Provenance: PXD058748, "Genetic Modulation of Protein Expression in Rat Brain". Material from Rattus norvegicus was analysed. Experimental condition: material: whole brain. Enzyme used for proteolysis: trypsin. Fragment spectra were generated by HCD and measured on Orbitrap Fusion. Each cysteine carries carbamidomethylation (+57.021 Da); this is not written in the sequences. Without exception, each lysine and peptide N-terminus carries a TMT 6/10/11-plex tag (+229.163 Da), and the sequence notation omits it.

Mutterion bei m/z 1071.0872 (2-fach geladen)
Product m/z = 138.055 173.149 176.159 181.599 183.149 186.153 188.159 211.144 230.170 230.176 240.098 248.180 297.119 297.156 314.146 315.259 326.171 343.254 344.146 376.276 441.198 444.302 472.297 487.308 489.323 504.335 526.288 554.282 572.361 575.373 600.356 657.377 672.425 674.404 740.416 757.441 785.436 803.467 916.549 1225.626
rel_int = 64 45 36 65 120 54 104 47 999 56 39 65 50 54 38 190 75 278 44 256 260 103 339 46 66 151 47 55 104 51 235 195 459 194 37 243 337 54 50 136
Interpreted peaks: 376.276 y1+ +K | 504.335 y2+ +Q | 575.373 y3+ +A | 672.425 y4+ +P | 803.467 y5+ +M | 916.549 y6+ +L | 343.254 b1+ +L | 472.297 b2+ +E | 600.356 b3+ +Q | 657.377 b4+ +G | 785.436 b5+ +Q | 1225.626 b9+ | 487.308 y2-NH3+ | 315.259 a1+ | 444.302 a2+ | 572.361 a3+ | 757.441 a5+ | 183.149 int PI-CO | 211.144 int PI | 297.156 int PAQ | 314.146 int QGQ | 326.171 int PID | 344.146 int IDD | 441.198 int PIDD | 554.282 int PIDDL | 230.170 cleaved tag
Peptide: LEQGQPIDDLMPAQK - 0.99
Modifications: only the fixed ones
Elemental formula: C88[13C]8H159N21[15N]2O29S
Intensity explained: 84%
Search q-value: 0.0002
Measured neutral mass: 2140.160 Da
Order taken from the database: P6-D9